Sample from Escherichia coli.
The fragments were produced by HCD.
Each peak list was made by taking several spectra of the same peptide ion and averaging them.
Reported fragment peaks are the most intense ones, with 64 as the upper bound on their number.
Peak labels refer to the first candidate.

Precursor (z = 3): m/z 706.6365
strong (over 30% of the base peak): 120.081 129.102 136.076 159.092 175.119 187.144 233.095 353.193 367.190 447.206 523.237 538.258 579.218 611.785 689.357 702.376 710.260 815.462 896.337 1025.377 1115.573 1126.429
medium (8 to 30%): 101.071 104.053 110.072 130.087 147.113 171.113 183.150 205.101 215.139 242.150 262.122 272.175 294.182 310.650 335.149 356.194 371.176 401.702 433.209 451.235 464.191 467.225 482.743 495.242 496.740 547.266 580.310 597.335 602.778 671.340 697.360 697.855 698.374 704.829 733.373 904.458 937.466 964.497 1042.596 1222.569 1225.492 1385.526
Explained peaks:
104.053  M immonium
110.072  H immonium
159.092  W immonium
175.119  y1
262.122  b4 2+
310.650  b5 2+
335.149  y2
367.190  b6 2+
371.176  PIC[Carbamidomethyl] internal
447.206  b7 2+
464.191  y3
495.242  a4
496.740  b8 2+
523.237  b4
538.258  b9-H2O 2+
547.266  b9 2+
579.218  y4
602.778  b10-H2O 2+
611.785  b10 2+
704.829  b11 2+
710.260  y5
733.373  b6
896.337  y6
1025.377  y7
1126.429  y8
1222.569  b10
1225.492  y9
1385.526  y10
Ranking:
1. DRNHPIC[Carbamidomethyl]VTEWMDEC[Carbamidomethyl]R [99%]
Modifications: carbamidomethylation on C7 and carbamidomethylation on C15
Share of listed intensity explained: 45%
Bond coverage: 12 of 15
Order not fixed by the main ion series: D1-H4